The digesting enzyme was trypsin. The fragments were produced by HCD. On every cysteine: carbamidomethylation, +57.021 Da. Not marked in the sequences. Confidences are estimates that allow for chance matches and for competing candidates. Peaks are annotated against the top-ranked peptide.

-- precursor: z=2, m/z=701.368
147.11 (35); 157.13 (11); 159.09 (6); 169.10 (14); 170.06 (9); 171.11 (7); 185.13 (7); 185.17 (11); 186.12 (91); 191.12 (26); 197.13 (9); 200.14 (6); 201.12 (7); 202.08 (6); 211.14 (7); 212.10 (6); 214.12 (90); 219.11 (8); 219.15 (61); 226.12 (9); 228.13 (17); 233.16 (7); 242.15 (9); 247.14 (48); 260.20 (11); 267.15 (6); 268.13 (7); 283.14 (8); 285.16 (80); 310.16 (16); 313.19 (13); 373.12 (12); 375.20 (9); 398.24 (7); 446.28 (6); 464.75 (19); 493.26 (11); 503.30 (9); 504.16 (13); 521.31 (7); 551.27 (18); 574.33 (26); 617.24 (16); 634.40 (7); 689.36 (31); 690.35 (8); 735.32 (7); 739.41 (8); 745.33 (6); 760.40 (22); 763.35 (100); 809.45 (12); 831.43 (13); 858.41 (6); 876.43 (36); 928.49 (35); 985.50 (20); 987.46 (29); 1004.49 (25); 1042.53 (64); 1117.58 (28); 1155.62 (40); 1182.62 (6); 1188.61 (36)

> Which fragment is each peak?
147.11: y1+ | 157.13: int AI-CO | 171.11: int VA | 185.13: int AI | 186.12: a2+ | 211.14: int LP | 214.12: b2+ | 242.15: int IQ | 260.20: y2+ | 267.15: b3-H2O+ | 268.13: b3-NH3+ | 285.16: b3+ | 313.19: int AIQ | 373.12: int PDC | 398.24: b4+ | 504.16: int PDCM | 551.27: y4+ | 617.24: int PDCML | 745.33: y6-H2O+ | 763.35: y6+ | 876.43: y7+ | 987.46: y8-NH3+ | 1004.49: y8+ | 1117.58: y9+ | 1188.61: y10+

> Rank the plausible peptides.
NVAIQLPDCMLK - almost certain
Probable co-eluting peptide: FVLGGPAADAGLTGR/2 at m/z 701.38, with 247.14: b2+ | 503.30: y5+ | 574.33: y6+ | 689.36: y7+ | 760.40: y8+ | 831.43: y9+ | 928.49: y10+ | 1042.53: y12+ | 1155.62: y13+